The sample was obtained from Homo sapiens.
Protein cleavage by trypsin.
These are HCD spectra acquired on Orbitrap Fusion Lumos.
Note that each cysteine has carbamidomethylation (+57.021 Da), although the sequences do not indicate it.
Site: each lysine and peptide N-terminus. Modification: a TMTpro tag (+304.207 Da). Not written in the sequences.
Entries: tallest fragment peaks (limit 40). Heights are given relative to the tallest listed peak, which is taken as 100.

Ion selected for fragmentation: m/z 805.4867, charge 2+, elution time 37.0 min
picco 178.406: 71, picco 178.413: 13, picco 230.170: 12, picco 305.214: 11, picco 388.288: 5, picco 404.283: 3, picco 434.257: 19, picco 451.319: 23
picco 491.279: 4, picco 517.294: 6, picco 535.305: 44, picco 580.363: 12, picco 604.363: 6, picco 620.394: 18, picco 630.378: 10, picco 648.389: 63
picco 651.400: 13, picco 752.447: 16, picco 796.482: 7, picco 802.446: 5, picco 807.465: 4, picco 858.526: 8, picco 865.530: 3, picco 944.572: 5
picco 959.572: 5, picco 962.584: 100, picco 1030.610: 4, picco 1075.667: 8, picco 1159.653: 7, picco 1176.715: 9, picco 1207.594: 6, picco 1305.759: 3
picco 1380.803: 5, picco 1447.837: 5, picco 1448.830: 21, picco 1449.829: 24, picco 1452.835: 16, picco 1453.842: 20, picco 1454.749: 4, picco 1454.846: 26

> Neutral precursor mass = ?
(m/z − 1.00728) × 2 = 1608.959 Da.

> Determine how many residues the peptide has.
Residue count: 9.

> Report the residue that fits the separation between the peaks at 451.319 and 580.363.
The separation is 129.044, consistent with glutamate (E) at residue mass 129.043.

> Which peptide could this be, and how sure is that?
- ETIPLTAEK - 0.99

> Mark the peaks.
y1: 451.319
y2: 580.363
y3: 651.400
y4: 752.447
y5: 865.530
y6: 962.584
y7: 1075.667
y8: 1176.715
b1: 434.257
b2: 535.305
b3: 648.389
b5: 858.526
b6: 959.572
b7: 1030.610
b8: 1159.653
y6-H2O: 944.572
b2-H2O: 517.294
b3-H2O: 630.378
a3: 620.394
precursor-H2O++: 796.482
tag ion: 305.214

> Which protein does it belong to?
G1/S-specific cyclin-D1 (CCND1, P24385), residues 115 to 123.